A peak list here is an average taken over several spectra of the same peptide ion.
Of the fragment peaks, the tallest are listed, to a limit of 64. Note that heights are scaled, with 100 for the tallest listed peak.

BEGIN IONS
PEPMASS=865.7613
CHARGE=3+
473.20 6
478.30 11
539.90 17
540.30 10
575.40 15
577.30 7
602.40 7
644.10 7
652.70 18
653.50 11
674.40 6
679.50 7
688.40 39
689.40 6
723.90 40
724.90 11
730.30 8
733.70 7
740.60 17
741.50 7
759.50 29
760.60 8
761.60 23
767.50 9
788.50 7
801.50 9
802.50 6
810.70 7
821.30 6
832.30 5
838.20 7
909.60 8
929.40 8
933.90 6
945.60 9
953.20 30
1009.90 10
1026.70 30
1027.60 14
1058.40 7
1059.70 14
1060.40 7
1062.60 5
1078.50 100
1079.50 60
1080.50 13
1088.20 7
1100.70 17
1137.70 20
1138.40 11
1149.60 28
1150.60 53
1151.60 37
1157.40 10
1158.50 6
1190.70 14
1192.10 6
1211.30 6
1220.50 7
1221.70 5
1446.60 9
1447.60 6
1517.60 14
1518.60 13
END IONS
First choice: C[Carbamidomethyl]VNVEQAQEVM[Oxidation]AAAPLQYVGVFR (0.99)
Mods: carbamidomethylation on C1 and oxidation on M11
Calculated monoisotopic mass: 2594.2621 Da
Matched intensity: 59%
Protein match: Tryptophan biosynthesis protein TrpCF (trpC, P00909)
Organism: Escherichia coli
Annotation:
* 478.30 = y_4
* 577.30 = y_5
* 740.60 = y_6
* 1078.50 = y_9
* 539.90 = y_9^2
* 1149.60 = y_10
* 575.40 = y_10^2
* 1220.50 = y_11
* 473.20 = b_4
* 730.30 = b_6
* 801.50 = b_7
* 929.40 = b_8
* 1058.40 = b_9
* 1157.40 = b_10
* 652.70 = b_11^2
* 688.40 = b_12^2
* 1446.60 = b_13
* 723.90 = b_13^2
* 1517.60 = b_14
* 759.50 = b_14^2
* 1009.90 = b_18^2
* 1059.70 = b_19^2
* 1088.20 = b_20^2
* 1137.70 = b_21^2
* 1211.30 = b_22^2
* 679.50 = b_12-H2O^2
* 741.50 = y_6+i
* 802.50 = b_7+i
* 1079.50 = y_9+i
* 1158.50 = b_10+i
* 1221.70 = y_11+i
* 1447.60 = b_13+i
* 1518.60 = b_14+i

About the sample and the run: The sample was taken from Escherichia coli. The method of fragmentation was CID. Expect fragment mass errors of up to 0.5 m/z.